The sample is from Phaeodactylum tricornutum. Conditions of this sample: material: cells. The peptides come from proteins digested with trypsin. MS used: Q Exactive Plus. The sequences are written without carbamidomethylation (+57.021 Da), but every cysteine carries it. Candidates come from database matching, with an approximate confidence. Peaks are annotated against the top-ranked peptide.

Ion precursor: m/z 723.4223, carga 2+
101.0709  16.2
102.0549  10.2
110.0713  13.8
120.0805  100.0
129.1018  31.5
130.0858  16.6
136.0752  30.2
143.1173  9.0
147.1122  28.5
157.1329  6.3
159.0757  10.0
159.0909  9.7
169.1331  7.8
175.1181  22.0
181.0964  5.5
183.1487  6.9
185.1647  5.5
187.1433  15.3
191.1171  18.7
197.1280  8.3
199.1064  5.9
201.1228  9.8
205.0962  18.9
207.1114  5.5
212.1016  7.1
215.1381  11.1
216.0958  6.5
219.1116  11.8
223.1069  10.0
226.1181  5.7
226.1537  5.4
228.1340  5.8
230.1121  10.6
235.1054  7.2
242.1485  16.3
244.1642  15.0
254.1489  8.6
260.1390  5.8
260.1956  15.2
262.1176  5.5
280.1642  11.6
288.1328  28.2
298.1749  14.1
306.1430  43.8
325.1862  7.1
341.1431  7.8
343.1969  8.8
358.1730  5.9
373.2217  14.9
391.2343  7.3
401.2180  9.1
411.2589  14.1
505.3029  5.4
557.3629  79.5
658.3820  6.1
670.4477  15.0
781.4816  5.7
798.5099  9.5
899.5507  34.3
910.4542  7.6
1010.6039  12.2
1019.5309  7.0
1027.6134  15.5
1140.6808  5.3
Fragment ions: y1 at 147.1122, y2 at 260.1956, y5 at 557.3629, y6 at 670.4477, y7 at 798.5099, y8 at 899.5507, y9 at 1027.6134, b2 at 205.0962, b3 at 306.1430, y1-H2O at 129.1018, y1-NH3 at 130.0858, y7-NH3 at 781.4816, y9-H2O 2+ at 505.3029, b3-H2O at 288.1328, b4-H2O at 401.2180, int GT at 159.0757, int PT-H2O at 181.0964, int TL-CO at 187.1433, int TL-H2O at 197.1280, int PT at 199.1064, int TV at 201.1228, int QT-H2O at 212.1016, int TL at 215.1381, int QT at 230.1121, int LQ at 242.1485, int PTV-H2O at 280.1642, int PTV at 298.1749, int TLQ-H2O at 325.1862, int TLQ at 343.1969, int QTQ at 358.1730, int IPTV at 411.2589, imm. Q at 101.0709, imm. F at 120.0805
Putative peptide: FGTLQTQIPTVIK, probability 99%
Molecular formula: C67H112N16O19
Precursor error: +0.7 ppm
Intensity explained: 68%
Bonds covered: 9 of 12
Source protein: Large ribosomal subunit protein uL6c (rpl6, A0T0J3)
Residues: 30-42
Taxon: Phaeodactylum tricornutum